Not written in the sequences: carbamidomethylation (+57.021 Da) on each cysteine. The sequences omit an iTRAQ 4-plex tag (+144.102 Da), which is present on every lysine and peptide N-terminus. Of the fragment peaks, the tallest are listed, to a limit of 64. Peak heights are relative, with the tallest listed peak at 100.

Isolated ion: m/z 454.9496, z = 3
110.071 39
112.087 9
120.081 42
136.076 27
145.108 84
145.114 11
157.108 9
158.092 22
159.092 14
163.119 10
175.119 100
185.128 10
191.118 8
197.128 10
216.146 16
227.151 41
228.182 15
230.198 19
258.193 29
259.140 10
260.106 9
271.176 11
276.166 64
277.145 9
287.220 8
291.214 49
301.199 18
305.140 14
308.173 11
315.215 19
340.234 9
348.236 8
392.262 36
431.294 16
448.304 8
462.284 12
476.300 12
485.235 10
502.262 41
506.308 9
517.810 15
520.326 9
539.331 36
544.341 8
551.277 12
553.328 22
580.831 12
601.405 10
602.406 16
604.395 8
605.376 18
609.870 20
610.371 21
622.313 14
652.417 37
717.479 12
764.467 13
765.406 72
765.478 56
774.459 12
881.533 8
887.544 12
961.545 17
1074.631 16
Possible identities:
  LAFLKPETR (99%)
Formula: C58[13C]6H107N15[15N]2O15 | Calculated mass: 1361.8275 Da | Precursor error: -0.4 ppm | Protein: Spermatogenesis-associated protein 31 (Spata31, E9QAF0)
Peaks accounted for:
y1: 175.12
cleaved tag: 145.11
y2: 276.17
immonium F: 120.08
y4: 502.26
b1: 258.19
y1-NH3: 158.09
y8++: 553.33
a1: 230.20
b5++: 431.29
y7++: 517.81
y5: 774.46
b3: 476.30
y6: 887.54
y2-NH3: 259.14
y4-NH3: 485.24
y1-H2O: 157.11
immonium R-NH3: 112.09
b7++: 544.34
a3: 448.30
int(AFLK): 604.40

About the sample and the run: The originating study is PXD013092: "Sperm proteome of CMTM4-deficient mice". Species: Mus musculus. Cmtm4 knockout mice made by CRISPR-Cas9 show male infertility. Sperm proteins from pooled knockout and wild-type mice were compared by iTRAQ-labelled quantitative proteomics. Sample conditions: material: sperm; itraq mix: Cmtm4 knockout and wild type. The proteins had been digested by trypsin. Data were collected on Q Exactive.